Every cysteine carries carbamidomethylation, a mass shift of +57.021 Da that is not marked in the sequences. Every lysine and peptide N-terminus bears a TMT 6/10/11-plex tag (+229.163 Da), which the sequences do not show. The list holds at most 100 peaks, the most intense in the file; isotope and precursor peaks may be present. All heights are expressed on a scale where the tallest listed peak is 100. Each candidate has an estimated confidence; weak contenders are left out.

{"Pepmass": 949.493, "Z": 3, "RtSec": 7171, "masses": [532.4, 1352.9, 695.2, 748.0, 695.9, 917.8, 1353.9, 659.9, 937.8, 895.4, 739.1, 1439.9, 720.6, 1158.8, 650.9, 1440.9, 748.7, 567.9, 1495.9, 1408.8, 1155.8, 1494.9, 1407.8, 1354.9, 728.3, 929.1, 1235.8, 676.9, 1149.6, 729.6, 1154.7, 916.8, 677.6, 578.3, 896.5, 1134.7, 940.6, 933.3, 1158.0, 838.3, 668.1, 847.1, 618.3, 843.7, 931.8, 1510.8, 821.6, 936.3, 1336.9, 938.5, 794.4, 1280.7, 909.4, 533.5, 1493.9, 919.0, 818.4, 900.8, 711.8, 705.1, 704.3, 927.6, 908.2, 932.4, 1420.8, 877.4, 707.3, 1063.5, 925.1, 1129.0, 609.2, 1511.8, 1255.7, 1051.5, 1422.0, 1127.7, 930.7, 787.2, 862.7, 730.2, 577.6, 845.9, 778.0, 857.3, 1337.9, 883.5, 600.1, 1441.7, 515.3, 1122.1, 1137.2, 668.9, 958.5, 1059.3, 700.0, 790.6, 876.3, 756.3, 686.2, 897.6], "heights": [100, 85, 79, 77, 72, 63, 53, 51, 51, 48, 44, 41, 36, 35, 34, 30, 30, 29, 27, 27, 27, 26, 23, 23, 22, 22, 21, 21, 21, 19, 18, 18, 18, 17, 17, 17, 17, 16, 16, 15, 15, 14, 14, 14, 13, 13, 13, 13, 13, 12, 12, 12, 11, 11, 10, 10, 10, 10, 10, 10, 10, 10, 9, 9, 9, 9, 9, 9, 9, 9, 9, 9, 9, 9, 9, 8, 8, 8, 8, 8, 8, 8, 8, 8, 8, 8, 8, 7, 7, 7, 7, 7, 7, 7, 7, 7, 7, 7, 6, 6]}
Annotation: 532.4 is y4 | 1352.9 is y12 | 748.0 is b14++ | 1353.9 is y12 13C | 895.4 is b7 or b17++ | 739.1 is b14-H2O++ | 1439.9 is y13 | 720.6 is y13++ | 1440.9 is y13 13C | 1495.9 is b14 13C | 1494.9 is b14 | 1407.8 is b13 | 728.3 is y6 | 1235.8 is b11 | 1154.7 is y10 | 1134.7 is b10 | 847.1 is b16++ | 843.7 is y7 | 1510.8 is y14 | 1336.9 is b25++ or b12 | 794.4 is b6 | 533.5 is y4 13C | 1063.5 is b9 | 1511.8 is y14 13C | 1255.7 is y11 | 857.3 is y16++ | 883.5 is y17-H2O++ | 515.3 is y4-NH3 | 958.5 is y8 | 756.3 is y14++
Possible peptides:
#1 TTSTSSTPAATTASPTPVDDPVPFLR (confident)
PTMs: only the fixed ones
Monoisotopic mass: 2845.4548 Da
Organism: Paratrimastix pyriformis

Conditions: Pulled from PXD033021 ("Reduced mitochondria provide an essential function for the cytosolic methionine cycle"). The origin of the sample is Paratrimastix pyriformis. Experimental condition: material: cells; tmt channels: differential centrifugation subcellular fractions (LOPIT). Proteins were digested with trypsin. Fragmentation: CID; instrument: Orbitrap Fusion. The fragment scans are low resolution (about ±0.5 m/z).